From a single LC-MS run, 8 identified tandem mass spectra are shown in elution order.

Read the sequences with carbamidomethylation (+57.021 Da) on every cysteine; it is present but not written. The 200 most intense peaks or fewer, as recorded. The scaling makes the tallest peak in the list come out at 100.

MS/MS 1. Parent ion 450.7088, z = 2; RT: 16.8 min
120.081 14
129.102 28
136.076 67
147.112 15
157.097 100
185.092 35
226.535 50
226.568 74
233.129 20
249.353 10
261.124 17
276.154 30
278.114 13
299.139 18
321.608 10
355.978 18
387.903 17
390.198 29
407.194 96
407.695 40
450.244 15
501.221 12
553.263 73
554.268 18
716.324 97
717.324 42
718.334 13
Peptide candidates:
* SPYYNEK, probability 0.99
Formula: C41H57N9O14 | Theoretical neutral mass: 899.4025 Da | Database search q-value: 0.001 | Order taken from the database: none
Ions assigned: y1 at 147.11 | y2 at 276.15 | y3 at 390.20 | y4 at 553.26 | y5 at 716.32 | y6^2 at 407.19 | b2 at 185.09 | y1-H2O at 129.10 | a2 at 157.10 | internal-PY-CO at 233.13 | internal-PY at 261.12 | internal-YN at 278.11 | Imm-Y at 136.08 | y6^2 iso1 at 407.70 | y4 iso1 at 554.27 | y5 iso1 at 717.32 | y5 iso2 at 718.33

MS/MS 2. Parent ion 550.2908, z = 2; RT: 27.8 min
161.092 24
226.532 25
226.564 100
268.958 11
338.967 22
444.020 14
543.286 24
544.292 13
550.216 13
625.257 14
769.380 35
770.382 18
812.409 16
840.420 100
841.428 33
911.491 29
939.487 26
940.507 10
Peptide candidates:
* RGEVTPEAVAA, probability 0.90
Formula: C46H78N14O17 | Theoretical neutral mass: 1098.5669 Da | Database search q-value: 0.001 | Order taken from the database: R1-T5, P6-E7
Ions assigned: y2 at 161.09 | b5 at 543.29 | b7 at 769.38 | b8 at 840.42 | b9 at 939.49 | a9 at 911.49 | b5 iso1 at 544.29 | b7 iso1 at 770.38 | b8 iso1 at 841.43

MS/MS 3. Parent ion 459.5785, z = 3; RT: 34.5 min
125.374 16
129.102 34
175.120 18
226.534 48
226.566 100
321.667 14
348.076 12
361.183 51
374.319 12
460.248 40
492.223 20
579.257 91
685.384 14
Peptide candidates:
* VKTIGEGLSMGER, probability 0.90
Formula: C57H101N17O20S | Theoretical neutral mass: 1375.7129 Da | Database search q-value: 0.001 | Order taken from the database: V1-G7, G11-E12
Ions assigned: y1 at 175.12 | y3 at 361.18 | y4 at 492.22 | y5 at 579.26 | b7 at 685.38

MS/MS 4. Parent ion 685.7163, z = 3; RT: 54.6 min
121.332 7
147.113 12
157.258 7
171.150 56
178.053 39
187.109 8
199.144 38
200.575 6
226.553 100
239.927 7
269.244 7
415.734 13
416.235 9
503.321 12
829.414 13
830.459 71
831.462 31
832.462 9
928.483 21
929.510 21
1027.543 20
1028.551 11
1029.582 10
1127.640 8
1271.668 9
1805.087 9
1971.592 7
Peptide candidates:
* VVVSVDGKDQVVPTEGVTVK, probability 0.90
Formula: C90H155N23O31 | Theoretical neutral mass: 2054.1259 Da | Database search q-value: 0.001 | Order taken from the database: V3-K8, D9-Q10, P13-E15, G16-V19
Ions assigned: y1 at 147.11 | y5 at 503.32 | y8 at 830.46 | y8^2 at 415.73 | y12 at 1271.67 | b2 at 199.14 | b10 at 1027.54 | a2 at 171.15 | internal-VS at 187.11 | y8^2 iso1 at 416.24 | y8 iso1 at 831.46 | y8 iso2 at 832.46 | b10 iso1 at 1028.55

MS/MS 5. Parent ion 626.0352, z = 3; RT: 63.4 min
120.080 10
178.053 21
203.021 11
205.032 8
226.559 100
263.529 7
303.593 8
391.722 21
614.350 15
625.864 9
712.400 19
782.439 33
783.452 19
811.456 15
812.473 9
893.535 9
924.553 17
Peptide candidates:
* ALKDGNLVIVAPAPEIAGK, probability 0.90
Formula: C85H146N22O25 | Theoretical neutral mass: 1875.0829 Da | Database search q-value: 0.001 | Order taken from the database: A1-L7, V10-A11, P12-A13, P14-K19
Ions assigned: y6 at 614.35 | y8 at 782.44 | y8^2 at 391.72 | b7 at 712.40 | b8 at 811.46 | b9 at 924.55

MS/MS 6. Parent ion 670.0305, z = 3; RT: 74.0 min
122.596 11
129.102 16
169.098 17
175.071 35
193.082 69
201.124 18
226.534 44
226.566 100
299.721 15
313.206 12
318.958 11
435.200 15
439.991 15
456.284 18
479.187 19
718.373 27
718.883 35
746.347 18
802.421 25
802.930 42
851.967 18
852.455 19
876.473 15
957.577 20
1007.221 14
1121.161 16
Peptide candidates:
* KDIVFVVGVPHEDPAVISS, probability 0.90
Formula: C92H146N22O28 | Theoretical neutral mass: 2007.0677 Da | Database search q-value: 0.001 | Order taken from the database: K1-V4, F5-V9, P10-D13, P14-A15
Ions assigned: y2 at 193.08 | b4 at 456.28 | b9 at 957.58 | b13^2 at 718.37 | b15^2 at 802.42 | b16^2 at 851.97 | y2-H2O at 175.07 | internal-PHED at 479.19

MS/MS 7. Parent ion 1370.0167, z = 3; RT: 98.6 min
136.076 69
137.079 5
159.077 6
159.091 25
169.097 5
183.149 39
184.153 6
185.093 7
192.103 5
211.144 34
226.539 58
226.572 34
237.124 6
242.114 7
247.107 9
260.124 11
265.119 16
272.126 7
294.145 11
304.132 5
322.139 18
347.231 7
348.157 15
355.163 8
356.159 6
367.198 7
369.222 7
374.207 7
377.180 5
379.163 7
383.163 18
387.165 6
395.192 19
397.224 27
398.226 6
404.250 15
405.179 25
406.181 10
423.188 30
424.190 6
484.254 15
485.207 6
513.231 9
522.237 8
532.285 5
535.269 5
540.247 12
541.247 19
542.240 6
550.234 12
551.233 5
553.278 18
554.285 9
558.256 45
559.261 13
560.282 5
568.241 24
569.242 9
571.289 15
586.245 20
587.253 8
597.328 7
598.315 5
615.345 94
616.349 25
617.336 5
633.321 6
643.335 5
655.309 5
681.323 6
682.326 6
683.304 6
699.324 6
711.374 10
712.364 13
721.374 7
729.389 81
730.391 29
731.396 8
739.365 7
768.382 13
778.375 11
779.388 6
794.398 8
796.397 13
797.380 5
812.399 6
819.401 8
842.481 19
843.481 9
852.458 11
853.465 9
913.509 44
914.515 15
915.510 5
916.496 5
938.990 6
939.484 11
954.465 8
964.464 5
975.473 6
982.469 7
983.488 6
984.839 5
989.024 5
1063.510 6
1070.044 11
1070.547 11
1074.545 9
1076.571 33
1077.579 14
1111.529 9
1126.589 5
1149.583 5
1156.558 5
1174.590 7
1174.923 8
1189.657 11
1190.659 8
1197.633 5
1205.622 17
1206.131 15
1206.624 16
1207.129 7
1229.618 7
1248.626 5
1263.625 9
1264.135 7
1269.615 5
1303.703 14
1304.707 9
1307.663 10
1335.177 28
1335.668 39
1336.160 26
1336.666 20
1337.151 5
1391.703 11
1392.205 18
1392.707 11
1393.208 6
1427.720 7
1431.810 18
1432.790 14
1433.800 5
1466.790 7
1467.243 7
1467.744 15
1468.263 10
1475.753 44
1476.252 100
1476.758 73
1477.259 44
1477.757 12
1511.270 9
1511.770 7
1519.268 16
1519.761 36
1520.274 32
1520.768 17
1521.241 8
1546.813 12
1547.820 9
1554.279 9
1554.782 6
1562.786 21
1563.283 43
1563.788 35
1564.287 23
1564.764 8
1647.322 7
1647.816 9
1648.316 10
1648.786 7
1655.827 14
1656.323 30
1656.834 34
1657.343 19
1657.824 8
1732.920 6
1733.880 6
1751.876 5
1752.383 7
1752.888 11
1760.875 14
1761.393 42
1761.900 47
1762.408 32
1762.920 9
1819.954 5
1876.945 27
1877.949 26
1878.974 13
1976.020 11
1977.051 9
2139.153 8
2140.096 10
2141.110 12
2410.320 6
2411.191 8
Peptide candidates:
* YTTGYPIWSSPAIGSDGTIYVGSWDKNLYAINPNGSLK isolated at M+2, probability 0.99
Formula: C189H277N45O58 | Theoretical neutral mass: 4105.0109 Da | Order taken from the database: Y1-T2, T3-G4, P11-A12, G14-D16, G17-T18, P33-N34, S36-K38
Ions assigned: y3 at 347.23 | y4 at 404.25 | y6 at 615.35 | y7 at 729.39 | y8 at 842.48 | y9 at 913.51 | y10 at 1076.57 | y11 at 1189.66 | y12 at 1303.70 | y13 at 1431.81 | y14 at 1546.81 | y15 at 1732.92 | y16 at 1819.95 | y17 at 1876.95 | y17^2 at 938.99 | y18 at 1976.02 | y19^2 at 1070.04 | y20^2 at 1126.59 | y22^2 at 1205.62 | y25^2 at 1335.18 | y26^2 at 1391.70 | y28^2 at 1475.75 | y29^2 at 1519.27 | y30^2 at 1562.79 | y31^2 at 1655.83 | y33^2 at 1760.88 | b2 at 265.12 | b4 at 423.19 | b5 at 586.25 | b6 at 683.30 | b7 at 796.40 | b8 at 982.47 | y6-H2O at 597.33 | y6-NH3 at 598.32 | y7-H2O at 711.37 | y7-NH3 at 712.36 | y28-NH3^2 at 1467.24 | y30-NH3^2 at 1554.28 | y31-NH3^2 at 1647.32 | y33-H2O^2 at 1751.88 | b2-H2O at 247.11 | b3-H2O at 348.16 | b4-H2O at 405.18 | b5-H2O at 568.24 | b7-H2O at 778.38 | b8-H2O at 964.46 | a2 at 237.12 | a4 at 395.19 | a5 at 558.26 | a6 at 655.31 | internal-TG at 159.08 | internal-PA at 169.10 | internal-PI-CO at 183.15 | internal-SP at 185.09 | internal-PI at 211.14 | internal-TTG-H2O at 242.11 | internal-TTG at 260.12 | internal-SSP at 272.13 | internal-TGY-H2O at 304.13 | internal-TGY at 322.14 | internal-PNGS at 356.16 | internal-YPI at 374.21 | internal-PIW at 397.22 | internal-PIWS at 484.25 | internal-PIWSS at 571.29 | Imm-Y at 136.08 | Imm-W at 159.09 | Imm-Y iso1 at 137.08 | internal-PI-CO iso1 at 184.15 | internal-PIW iso1 at 398.23 | b4-H2O iso1 at 406.18 | b4 iso1 at 424.19 | a5 iso1 at 559.26 | b5-H2O iso1 at 569.24 | b5 iso1 at 587.25 | y6 iso1 at 616.35 | y7 iso1 at 730.39 | y7 iso2 at 731.40 | y8 iso1 at 843.48 | y9 iso1 at 914.52 | y9 iso2 at 915.51 | y17^2 iso1 at 939.48 | y19^2 iso1 at 1070.55 | y10 iso1 at 1077.58 | y11 iso1 at 1190.66 | y22^2 iso1 at 1206.13 | y22^2 iso2 at 1206.62 | y22^2 iso3 at 1207.13 | y12 iso1 at 1304.71 | y25^2 iso1 at 1335.67 | y25^2 iso2 at 1336.16 | y25^2 iso3 at 1336.67 | y26^2 iso1 at 1392.21 | y26^2 iso2 at 1392.71 | y26^2 iso3 at 1393.21 | y28-NH3^2 iso1 at 1467.74 | y28^2 iso1 at 1476.25 | y28^2 iso2 at 1476.76 | y28^2 iso3 at 1477.26 | y29^2 iso1 at 1519.76 | y29^2 iso2 at 1520.27 | y29^2 iso3 at 1520.77 | y14 iso1 at 1547.82 | y30-NH3^2 iso1 at 1554.78 | y30^2 iso1 at 1563.28 | y30^2 iso2 at 1563.79 | y30^2 iso3 at 1564.29 | y31-NH3^2 iso1 at 1647.82 | y31-NH3^2 iso2 at 1648.32 | y31^2 iso1 at 1656.32 | y31^2 iso2 at 1656.83 | y31^2 iso3 at 1657.34 | y33-H2O^2 iso1 at 1752.38 | y33-H2O^2 iso2 at 1752.89 | y17 iso1 at 1877.95

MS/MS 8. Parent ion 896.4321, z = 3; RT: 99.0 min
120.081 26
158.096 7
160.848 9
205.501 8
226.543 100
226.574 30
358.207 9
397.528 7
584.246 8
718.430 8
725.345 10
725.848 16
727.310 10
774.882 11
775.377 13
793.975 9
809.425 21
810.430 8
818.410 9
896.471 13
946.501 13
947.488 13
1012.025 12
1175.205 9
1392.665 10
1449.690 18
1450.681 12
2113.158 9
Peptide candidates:
* GTFDMIISWSVGPSFDHPFNIYR isolated at M+1, probability 0.90
Formula: C126H176N30O34S | Theoretical neutral mass: 2685.2686 Da | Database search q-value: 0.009 | Order taken from the database: G1-W9, P13-D16, P18-R23
Ions assigned: y6 at 809.43 | y7 at 946.50 | y11 at 1392.67 | y12 at 1449.69 | y12^2 at 725.35 | y13^2 at 774.88 | y14^2 at 818.41 | y1-NH3 at 158.10 | internal-PSFDH at 584.25 | Imm-F at 120.08 | y12^2 iso1 at 725.85 | y6 iso1 at 810.43 | y12 iso1 at 1450.68

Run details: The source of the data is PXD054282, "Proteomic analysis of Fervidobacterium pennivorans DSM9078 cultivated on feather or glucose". Sample from Fervidobacterium pennivorans DSM 9078. Proteins were digested with trypsin. Measured on Orbitrap Exploris 480.